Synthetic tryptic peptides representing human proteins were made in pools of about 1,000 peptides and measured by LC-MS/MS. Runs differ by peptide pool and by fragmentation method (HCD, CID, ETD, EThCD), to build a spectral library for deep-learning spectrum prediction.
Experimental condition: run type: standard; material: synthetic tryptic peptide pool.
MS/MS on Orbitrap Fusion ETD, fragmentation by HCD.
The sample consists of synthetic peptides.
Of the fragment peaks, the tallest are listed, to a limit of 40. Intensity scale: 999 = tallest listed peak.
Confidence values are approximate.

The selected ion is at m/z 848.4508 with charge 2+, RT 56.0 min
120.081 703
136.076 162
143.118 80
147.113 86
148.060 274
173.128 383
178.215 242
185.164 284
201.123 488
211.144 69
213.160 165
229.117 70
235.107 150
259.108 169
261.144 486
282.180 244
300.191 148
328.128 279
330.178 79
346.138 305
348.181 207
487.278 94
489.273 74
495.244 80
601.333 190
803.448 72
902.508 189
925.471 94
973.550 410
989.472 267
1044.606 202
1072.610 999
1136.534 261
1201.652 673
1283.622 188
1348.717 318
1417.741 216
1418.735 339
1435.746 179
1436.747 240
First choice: GLLTFRDVAVEFSLE
Certainty: 0.99
Monoisotopic mass: 1694.8879 Da | Intensity explained: 69% | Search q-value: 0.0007 | Observed mass: 1694.887 Da | Cleavage: one end was not made by the enzyme | Residues the ladder does not order: G1-D7
Fragment assignments: {"148.060": "y1", "261.144": "y2", "348.181": "y3", "495.244": "y4", "803.448": "b7", "902.508": "b8", "973.550": "b9", "487.278": "b9^2", "1072.610": "b10", "1201.652": "b11", "601.333": "b11^2", "1348.717": "b12", "1435.746": "b13", "1417.741": "b13-18", "1418.735": "b13-17", "143.118": "a2", "1044.606": "a10", "173.128": "internal-SL-28", "201.123": "internal-SL", "229.117": "internal-VE", "235.107": "internal-FS", "120.081": "imm(F)", "1436.747": "b13 M+1"}